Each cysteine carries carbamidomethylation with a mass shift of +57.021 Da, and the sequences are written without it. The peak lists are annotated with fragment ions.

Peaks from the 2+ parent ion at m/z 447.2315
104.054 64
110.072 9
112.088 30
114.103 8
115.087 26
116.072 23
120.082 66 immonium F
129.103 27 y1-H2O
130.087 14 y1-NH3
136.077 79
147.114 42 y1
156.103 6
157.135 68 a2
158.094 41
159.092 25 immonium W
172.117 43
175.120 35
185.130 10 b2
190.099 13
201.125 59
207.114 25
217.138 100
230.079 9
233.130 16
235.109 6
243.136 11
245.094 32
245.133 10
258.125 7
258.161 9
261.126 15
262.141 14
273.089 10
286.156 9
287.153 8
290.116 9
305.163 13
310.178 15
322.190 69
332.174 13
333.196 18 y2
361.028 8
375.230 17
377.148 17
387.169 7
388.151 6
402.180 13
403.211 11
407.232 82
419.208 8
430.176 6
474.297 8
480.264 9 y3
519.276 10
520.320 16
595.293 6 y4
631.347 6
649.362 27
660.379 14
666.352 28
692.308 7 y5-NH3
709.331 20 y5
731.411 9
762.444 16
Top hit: ALNDFWK
Confidence: 0.85
Chemical formula: C43H60N10O11 | Precursor error: +4.6 ppm | Explained intensity: 21% | Cleavages seen: 5 of 6 | Taxon: Bombyx mori | Residues the ladder does not order: A1-L2

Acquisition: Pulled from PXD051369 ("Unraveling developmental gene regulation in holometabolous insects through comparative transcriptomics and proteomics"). The biological material was derived from Bombyx mori. The sample: material: whole animal; time: egg, freshly laid (white); stage: egg. enzyme=trypsin. Data were collected with HCD fragmentation on Orbitrap Exploris 480.